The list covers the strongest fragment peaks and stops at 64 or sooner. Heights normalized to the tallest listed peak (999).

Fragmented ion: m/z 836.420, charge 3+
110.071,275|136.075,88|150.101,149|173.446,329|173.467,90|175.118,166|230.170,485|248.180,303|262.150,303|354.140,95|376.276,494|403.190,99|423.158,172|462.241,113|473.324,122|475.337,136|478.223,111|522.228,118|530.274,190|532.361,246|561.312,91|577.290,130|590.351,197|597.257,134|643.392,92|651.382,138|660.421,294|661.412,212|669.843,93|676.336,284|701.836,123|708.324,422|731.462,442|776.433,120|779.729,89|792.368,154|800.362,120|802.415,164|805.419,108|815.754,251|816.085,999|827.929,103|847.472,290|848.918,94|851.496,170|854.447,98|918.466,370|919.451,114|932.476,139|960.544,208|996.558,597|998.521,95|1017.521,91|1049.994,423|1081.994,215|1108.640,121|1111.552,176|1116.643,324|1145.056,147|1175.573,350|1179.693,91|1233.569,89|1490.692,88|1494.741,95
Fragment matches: [(175.118, "y1"), (262.150, "y2"), (478.223, "y4"), (577.290, "y5"), (932.476, "y8"), (1175.573, "y10"), (1490.692, "y13"), (708.324, "b4"), (918.466, "b6"), (1017.521, "b7"), (230.170, "cleaved tag")]
First choice: [TMT6plex]-AM[Oxidation]MEPLVDTVDQNQIVTDSR (0.55); or [TMT6plex]-AMM[Oxidation]EPLVDTVDQNQIVTDSR (0.30)

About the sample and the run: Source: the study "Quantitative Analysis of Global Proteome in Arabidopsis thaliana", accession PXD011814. The material is from Arabidopsis thaliana. Sample conditions: material: seedling. Proteolytic enzyme: trypsin. Instrument used: Q Exactive. Fragmentation used: HCD.